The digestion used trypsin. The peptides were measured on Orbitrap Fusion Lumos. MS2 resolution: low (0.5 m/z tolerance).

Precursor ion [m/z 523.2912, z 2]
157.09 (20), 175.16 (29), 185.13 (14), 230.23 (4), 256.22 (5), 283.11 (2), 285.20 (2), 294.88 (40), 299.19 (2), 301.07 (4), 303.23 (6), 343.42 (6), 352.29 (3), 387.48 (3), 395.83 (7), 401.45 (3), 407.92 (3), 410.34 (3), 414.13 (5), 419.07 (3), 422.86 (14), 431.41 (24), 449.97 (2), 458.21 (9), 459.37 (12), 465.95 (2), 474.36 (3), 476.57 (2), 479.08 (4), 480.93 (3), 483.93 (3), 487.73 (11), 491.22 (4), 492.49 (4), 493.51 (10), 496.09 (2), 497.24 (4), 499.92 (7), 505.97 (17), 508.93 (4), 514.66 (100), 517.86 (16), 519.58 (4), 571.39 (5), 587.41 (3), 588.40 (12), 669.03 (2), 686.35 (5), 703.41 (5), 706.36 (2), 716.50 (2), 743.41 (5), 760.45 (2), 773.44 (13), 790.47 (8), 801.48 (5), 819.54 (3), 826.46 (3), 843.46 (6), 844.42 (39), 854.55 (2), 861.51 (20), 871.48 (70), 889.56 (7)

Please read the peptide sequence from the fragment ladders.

The precursor sits at m/z 523.2912 with charge 2+, so the neutral mass is 1044.568 Da.

y ladder as read from the C-terminus, with water plus a proton (19.018) as the base:
y1 175.16: +156.14 = R
y2 303.23: +128.07 = K/Q
y3 459.37: +156.14 = R
y4 588.40: +129.03 = E
y5 703.41: +115.01 = D
y6 790.47: +87.06 = S
y7 861.51: +71.04 = A
MH+ exceeds the last y ion by 184.07, corresponding to perhaps A + L/I, or P + S (order unknown)

b ladder, read from the N-terminal end, beginning with a proton (1.007):
b2 185.13: +184.12 = perhaps A + L/I, or P + S (order unknown)
b3 256.22: +71.09 = A
b5 458.21: +201.99 = perhaps A + M, or D + S, or T + T (order unknown)
b6 587.41: +129.20 = E
b7 743.41: +156.00 = R
b8 871.48: +128.07 = K/Q
Delta (MH+ - H2O - last b): 156.08 = R

These steps get as far as <gap 184.12>ASDER(K/Q)R, leaving the gaps open.

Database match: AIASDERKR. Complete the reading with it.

AI accounts for the 184.12 gap (calc. 184.121).
Total: 1044.568 Da calculated, 1044.568 Da from the precursor.

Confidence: 0.99
Peaks accounted for: 514.66 is precursor-18^2+, 871.48 is b8, 294.88 is y4^2+, 844.42 is y7-17, 175.16 is y1, 431.41 is y7^2+, 157.09 is a2 or y1-18, 861.51 is y7, 185.13 is b2, 773.44 is y6-17, 588.40 is y4, 459.37 is y3, 487.73 is y8^2+, 458.21 is b5, 790.47 is y6, 303.23 is y2, 686.35 is y5-17, 743.41 is b7, 256.22 is b3, 703.41 is y5, 571.39 is y4-17, 587.41 is b6, 854.55 is b8-17, 285.20 is y2-18